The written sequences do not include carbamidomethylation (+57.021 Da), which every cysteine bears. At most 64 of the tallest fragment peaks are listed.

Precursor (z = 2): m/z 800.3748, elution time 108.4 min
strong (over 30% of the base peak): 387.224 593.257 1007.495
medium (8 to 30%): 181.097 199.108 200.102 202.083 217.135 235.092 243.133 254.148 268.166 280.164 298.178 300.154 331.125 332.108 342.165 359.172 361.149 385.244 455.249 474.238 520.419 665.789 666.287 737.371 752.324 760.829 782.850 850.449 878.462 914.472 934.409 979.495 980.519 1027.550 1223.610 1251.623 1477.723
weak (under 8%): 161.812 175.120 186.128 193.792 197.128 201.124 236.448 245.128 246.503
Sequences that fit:
  GYRPQLYEPFNSE [high, 90%]
Modifications: none
Mass error: -0.9 ppm
Explained intensity: 33%
Bond coverage: 5 of 12
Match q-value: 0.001
Protein: Methionyl-tRNA formyltransferase (fmt, O67890)
Taxon: Aquifex aeolicus
Matched peaks: 235.092 y2 | 331.125 y3-H2O | 332.108 y3-NH3 | 359.172 internal PFN | 474.238 b4 | 593.257 y5 | 878.462 b7 | 979.495 a8 | 1007.495 b8 | 1251.623 b10

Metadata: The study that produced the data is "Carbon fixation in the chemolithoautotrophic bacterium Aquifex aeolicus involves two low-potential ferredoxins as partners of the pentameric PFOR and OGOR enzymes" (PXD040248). The sample is from Aquifex aeolicus. Sample details: strain: VF5; material: cells; medium: SME mineral medium with thiosulfate under H2/CO2; time: late exponential phase; extract: total protein extract (5% SDS), S-Trap digestion. Enzymatic digestion was performed using trypsin. Peptides were fragmented with HCD and the spectra were recorded on Q Exactive.